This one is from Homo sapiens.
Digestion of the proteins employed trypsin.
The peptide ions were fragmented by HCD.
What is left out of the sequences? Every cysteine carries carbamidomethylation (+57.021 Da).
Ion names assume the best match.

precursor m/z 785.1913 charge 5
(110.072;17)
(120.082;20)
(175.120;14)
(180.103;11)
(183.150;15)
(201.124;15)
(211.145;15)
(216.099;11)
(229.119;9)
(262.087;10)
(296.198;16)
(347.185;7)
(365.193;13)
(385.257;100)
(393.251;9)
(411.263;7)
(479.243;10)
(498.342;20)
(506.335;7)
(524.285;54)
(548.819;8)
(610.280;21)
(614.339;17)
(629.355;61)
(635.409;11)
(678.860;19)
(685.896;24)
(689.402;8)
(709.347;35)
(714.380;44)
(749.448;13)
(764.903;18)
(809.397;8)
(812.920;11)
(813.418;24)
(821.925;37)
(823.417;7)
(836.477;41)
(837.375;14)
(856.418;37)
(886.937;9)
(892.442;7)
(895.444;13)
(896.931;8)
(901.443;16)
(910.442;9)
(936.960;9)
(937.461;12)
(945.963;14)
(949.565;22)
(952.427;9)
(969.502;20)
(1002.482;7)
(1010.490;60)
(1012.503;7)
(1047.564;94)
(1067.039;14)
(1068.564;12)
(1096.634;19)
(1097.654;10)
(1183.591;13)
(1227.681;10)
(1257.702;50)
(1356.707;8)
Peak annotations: 175.12 -> y1 +R; 385.26 -> y3 +PL; 498.34 -> y4 +I; 635.41 -> y5 +H; 749.45 -> y6 +N; 836.48 -> y7 +S; 949.57 -> y8 +L; 1096.63 -> y9 +F; 548.82 -> y9++; 1227.68 -> y10 +M; 614.34 -> y10++; 1356.71 -> y11 +E; 678.86 -> y11++; 714.38 -> y12++ +A; 764.90 -> y13++ +T; 821.93 -> y14++ +N; 895.44 -> y15++ +M[Oxidation]; 365.19 -> b3 +NLH; 479.24 -> b4 +N; 610.28 -> b5 +M; 709.35 -> b6 +V; 856.42 -> b7 +F; 969.50 -> b8 +I; 1068.56 -> b9 +V; 1183.59 -> b10 +D; 809.40 -> b14++; 910.44 -> b16++ +TT; 945.96 -> b17++ +A; 1010.49 -> b18++ +E; 1067.04 -> b19++ +L; 812.92 -> y14-H2O++; 813.42 -> y14-NH3++; 886.94 -> y15-NH3++; 347.19 -> b3-H2O; 901.44 -> b16-H2O++; 936.96 -> b17-H2O++; 937.46 -> b17-NH3++; 183.15 -> internal-IP-CO; 201.12 -> internal-LS; 211.15 -> internal-IP; 216.10 -> internal-NT; 262.09 -> internal-M[Oxidation]N; 110.07 -> immonium H; 120.08 -> immonium F
Call: NLHNMVFIVDPAHETTAELM[Oxidation]NTAEMFLSNHIPLR
Match probability: 0.99
Also possible: -
Mods: oxidation on M20; Calculated mass: 3920.9012 Da; Mass error: +4.8 ppm; Explained intensity: 67%; Bond coverage: 26 of 33; Protein's organism: Homo sapiens; Observed mass: 3920.920 Da